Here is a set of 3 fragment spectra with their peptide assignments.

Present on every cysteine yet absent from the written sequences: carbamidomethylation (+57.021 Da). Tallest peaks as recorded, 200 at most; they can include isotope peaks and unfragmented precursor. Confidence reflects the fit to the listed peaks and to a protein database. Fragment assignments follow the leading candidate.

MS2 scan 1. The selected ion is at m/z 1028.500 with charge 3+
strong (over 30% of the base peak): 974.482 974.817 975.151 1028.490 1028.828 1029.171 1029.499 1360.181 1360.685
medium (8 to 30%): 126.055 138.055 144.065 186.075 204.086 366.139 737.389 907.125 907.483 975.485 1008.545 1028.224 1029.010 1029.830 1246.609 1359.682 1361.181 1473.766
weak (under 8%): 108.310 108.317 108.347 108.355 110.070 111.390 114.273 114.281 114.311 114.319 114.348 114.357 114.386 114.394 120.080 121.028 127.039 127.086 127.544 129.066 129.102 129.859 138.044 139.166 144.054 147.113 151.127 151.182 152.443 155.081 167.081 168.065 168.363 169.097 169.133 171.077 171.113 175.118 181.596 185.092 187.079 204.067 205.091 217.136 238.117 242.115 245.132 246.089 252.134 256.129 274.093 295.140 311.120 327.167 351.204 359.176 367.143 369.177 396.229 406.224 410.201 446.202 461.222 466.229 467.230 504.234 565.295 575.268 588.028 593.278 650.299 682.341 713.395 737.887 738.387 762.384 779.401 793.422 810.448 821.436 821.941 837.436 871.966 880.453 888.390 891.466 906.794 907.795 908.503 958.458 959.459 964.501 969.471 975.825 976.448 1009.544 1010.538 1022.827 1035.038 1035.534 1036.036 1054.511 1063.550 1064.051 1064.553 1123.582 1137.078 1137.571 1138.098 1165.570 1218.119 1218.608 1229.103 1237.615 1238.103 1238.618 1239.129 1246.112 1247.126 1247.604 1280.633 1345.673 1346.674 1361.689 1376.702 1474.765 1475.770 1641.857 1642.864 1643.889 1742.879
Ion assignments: 147.113: y1 | 713.395: y6 | 810.448: y7 | 907.483: y8 | 1008.545: y9 | 1123.582: y10 | 1376.702: y13 | 1473.766: y14 | 737.389: y14²⁺ | 1641.857: y16 | 821.436: y16²⁺ | 1742.879: y17 | 871.966: y17²⁺ | 1035.038: y21²⁺ | 1063.550: y22²⁺ | 1137.078: y23²⁺ | 1237.615: y25²⁺ | 245.132: b2 | 359.176: b3 | 446.202: b4 | 593.278: b5 | 650.299: b6 | 976.448: b10 | 129.102: y1-H2O | 793.422: y7-NH3 | 1359.682: y13-NH3 | 1229.103: y25-NH3²⁺ | 575.268: b5-H2O | 888.390: b9-NH3 | 958.458: b10-H2O | 217.136: a2 | 138.055: HexNAc fragment | 144.065: HexNAc fragment | 168.065: HexNAc-2H2O | 186.075: HexNAc-H2O | 204.086: HexNAc | 366.139: HexHexNAc | 906.794: Y0³⁺ | 974.482: Y1³⁺ | 127.086: internal-GP-CO | 155.081: internal-GP | 167.081: internal-PS-H2O | 169.097: internal-PA | 185.092: internal-PS | 238.117: internal-PSA-H2O | 242.115: internal-GPS | 246.089: internal-MN | 252.134: internal-PPG | 256.129: internal-PSA | 327.167: internal-PSAA | 351.204: internal-PPGV | 369.177: internal-PGVD | 466.229: internal-PPGVD | 120.080: immonium F | 187.079: HexNAc-H2O 13C | 205.091: HexNAc 13C | 367.143: HexHexNAc 13C | 467.230: internal-PPGVD 13C | 737.887: y14²⁺ 13C | 738.387: y14²⁺ 13C2 | 821.941: y16²⁺ 13C | 907.125: Y0³⁺ 13C | 959.459: b10-H2O 13C | 974.817: Y1³⁺ 13C | 975.151: Y1³⁺ 13C2 | 975.485: Y1³⁺ 13C3 | 1009.544: y9 13C | 1035.534: y21²⁺ 13C | 1036.036: y21²⁺ 13C2 | 1064.051: y22²⁺ 13C | 1064.553: y22²⁺ 13C2 | 1137.571: y23²⁺ 13C | 1360.685: y13-NH3 13C | 1361.689: y13-NH3 13C2 | 1474.765: y14 13C | 1475.770: y14 13C2 | 1642.864: y16 13C
Putative peptide: IMNSFGPSAATPAPPGVDTPPPSRPEK with O-linked sugar of composition HexNAc1Hex1 (+365.132 Da); the site is not settled, fairly confident, 90%

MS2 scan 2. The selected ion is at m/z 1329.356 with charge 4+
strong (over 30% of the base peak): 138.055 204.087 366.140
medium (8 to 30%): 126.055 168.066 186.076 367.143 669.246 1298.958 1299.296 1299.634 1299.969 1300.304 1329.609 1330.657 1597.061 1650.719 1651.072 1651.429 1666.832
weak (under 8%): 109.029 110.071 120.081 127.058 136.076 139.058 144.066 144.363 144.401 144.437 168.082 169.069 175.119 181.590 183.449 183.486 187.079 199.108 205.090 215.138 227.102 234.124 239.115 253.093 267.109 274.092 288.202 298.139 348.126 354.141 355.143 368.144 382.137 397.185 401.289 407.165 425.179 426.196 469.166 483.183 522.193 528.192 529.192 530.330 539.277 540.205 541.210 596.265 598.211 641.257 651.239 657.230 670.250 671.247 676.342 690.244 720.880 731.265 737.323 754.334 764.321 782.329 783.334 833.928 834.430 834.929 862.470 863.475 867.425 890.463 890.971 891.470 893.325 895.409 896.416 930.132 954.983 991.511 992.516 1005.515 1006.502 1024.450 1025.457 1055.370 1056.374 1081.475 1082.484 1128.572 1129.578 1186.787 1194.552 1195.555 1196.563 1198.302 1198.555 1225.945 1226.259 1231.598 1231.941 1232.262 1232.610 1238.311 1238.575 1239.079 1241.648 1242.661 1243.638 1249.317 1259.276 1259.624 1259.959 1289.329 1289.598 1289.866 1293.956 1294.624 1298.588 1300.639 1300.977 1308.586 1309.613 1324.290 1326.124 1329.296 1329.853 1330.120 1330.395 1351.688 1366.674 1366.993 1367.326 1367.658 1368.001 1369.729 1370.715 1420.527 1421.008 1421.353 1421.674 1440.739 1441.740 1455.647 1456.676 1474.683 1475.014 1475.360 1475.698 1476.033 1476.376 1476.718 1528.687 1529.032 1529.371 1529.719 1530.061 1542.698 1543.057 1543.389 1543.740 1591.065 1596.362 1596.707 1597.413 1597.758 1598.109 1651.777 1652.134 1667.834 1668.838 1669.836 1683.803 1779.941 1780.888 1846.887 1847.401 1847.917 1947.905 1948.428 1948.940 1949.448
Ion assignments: 175.119: y1 | 401.289: y3 | 862.470: y7 | 991.511: y8 | 1128.572: y9 | 1241.648: y10 | 1440.739: y12 | 720.880: y12²⁺ | 1666.832: y14 | 833.928: y14²⁺ | 890.463: y15²⁺ | 1005.515: y17²⁺ | 425.179: b4 | 540.205: b5 | 669.246: b6 | 782.329: b7 | 895.409: b8 | 1024.450: b9 | 1081.475: b10 | 1194.552: b11 | 1308.586: b12 | 651.239: b6-H2O | 764.321: b7-H2O | 754.334: a7 | 138.055: HexNAc fragment | 144.066: HexNAc fragment | 168.066: HexNAc-2H2O | 186.076: HexNAc-H2O | 204.087: HexNAc | 366.140: HexHexNAc | 528.192: Hex2HexNAc | 1298.958: Y1³⁺ | 1474.683: Y4³⁺ | 199.108: internal-PE-CO | 215.138: internal-LT | 227.102: internal-PE | 253.093: internal-HD | 267.109: internal-HE | 298.139: internal-PEA | 354.141: internal-DTH | 382.137: internal-HDE | 426.196: internal-PEAQ | 469.166: internal-DTHD | 483.183: internal-THDE | 539.277: internal-PEAQI | 110.071: immonium H | 120.081: immonium F | 139.058: HexNAc fragment 13C | 169.069: HexNAc-2H2O 13C | 187.079: HexNAc-H2O 13C | 205.090: HexNAc 13C | 355.143: internal-DTH 13C | 367.143: HexHexNAc 13C | 368.144: HexHexNAc 13C2 | 529.192: Hex2HexNAc 13C | 541.210: b5 13C | 670.250: b6 13C | 671.247: b6 13C2 | 783.334: b7 13C | 834.430: y14²⁺ 13C | 834.929: y14²⁺ 13C2 | 863.475: y7 13C | 890.971: y15²⁺ 13C | 891.470: y15²⁺ 13C2 | 896.416: b8 13C | 992.516: y8 13C | 1025.457: b9 13C | 1082.484: b10 13C | 1129.578: y9 13C | 1195.555: b11 13C | 1196.563: b11 13C2 | 1242.661: y10 13C | 1299.296: Y1³⁺ 13C | 1299.634: Y1³⁺ 13C2 | 1299.969: Y1³⁺ 13C3 | 1441.740: y12 13C | 1475.014: Y4³⁺ 13C | 1475.360: Y4³⁺ 13C2 | 1475.698: Y4³⁺ 13C3 | 1667.834: y14 13C | 1668.838: y14 13C2 | 1669.836: y14 13C3
Putative peptide: ADTHDEILEGLNFN(HexNAc4Hex5)LTEIPEAQIHEGFQELLR, fairly confident, 90%
PTMs: an N-glycan of composition HexNAc4Hex5 on N14
Theoretical neutral mass: 5313.3982 Da
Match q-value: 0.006
Species: Homo sapiens
Order not shown by the fragments: A1-H4, F13-L15, T16-E17, P19-E20, A21-Q22, G26-E29

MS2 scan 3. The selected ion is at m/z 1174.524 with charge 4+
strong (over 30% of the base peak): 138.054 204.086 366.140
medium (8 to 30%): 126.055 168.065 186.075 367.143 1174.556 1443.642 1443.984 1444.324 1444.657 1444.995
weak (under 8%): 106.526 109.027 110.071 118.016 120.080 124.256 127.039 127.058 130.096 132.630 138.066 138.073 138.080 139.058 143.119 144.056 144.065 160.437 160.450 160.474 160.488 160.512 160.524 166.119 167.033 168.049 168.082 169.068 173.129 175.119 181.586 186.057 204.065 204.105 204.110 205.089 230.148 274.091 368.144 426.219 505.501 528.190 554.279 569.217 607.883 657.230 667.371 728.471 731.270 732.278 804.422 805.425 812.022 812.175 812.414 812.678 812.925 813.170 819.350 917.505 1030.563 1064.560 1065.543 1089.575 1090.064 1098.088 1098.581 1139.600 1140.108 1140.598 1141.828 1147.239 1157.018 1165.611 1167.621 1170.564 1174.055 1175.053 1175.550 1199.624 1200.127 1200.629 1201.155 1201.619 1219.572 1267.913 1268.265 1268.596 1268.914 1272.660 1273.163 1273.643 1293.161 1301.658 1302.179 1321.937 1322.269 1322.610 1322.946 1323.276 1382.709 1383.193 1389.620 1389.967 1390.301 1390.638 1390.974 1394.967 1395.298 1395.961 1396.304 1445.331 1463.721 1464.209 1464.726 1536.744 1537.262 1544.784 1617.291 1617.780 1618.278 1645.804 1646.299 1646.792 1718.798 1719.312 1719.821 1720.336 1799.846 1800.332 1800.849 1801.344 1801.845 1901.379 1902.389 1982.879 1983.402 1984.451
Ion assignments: 426.219: y3 | 554.279: y4 | 667.371: y5 | 804.422: y6 | 917.505: y7 | 1064.560: y8 | 1165.611: y9 | 138.054: HexNAc fragment | 144.065: HexNAc fragment | 168.065: HexNAc-2H2O | 186.075: HexNAc-H2O | 204.086: HexNAc | 366.140: HexHexNAc | 528.190: Hex2HexNAc | 1098.088: Y0²⁺ | 1199.624: Y1²⁺ | 1272.660: Y1+Fuc²⁺ | 169.068: HexNAc-2H2O 13C | 205.089: HexNAc 13C | 367.143: HexHexNAc 13C | 368.144: HexHexNAc 13C2 | 805.425: y6 13C | 1098.581: Y0²⁺ 13C | 1200.127: Y1²⁺ 13C | 1200.629: Y1²⁺ 13C2 | 1273.163: Y1+Fuc²⁺ 13C
Putative peptide: LGSFEGLVN(HexNAc6Hex7Fuc1)LTFIHLQHNR selected as M+1, fairly confident, 90%
PTMs: an N-glycan of composition HexNAc6Hex7Fuc1 on N9
Theoretical neutral mass: 4693.0686 Da
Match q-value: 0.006
Species: Homo sapiens
Order not shown by the fragments: L1-L10, H17-R19

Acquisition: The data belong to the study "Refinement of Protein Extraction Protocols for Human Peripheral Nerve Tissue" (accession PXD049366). Species of origin: Homo sapiens. The sample: material: sural nerve tissue, fresh frozen; extract: RIPA buffer then 8 M urea, Bullet Blender; dose: 10000 µg tissue. Enzymatic digestion was performed using trypsin. Fragment spectra were generated by HCD and measured on Orbitrap Eclipse.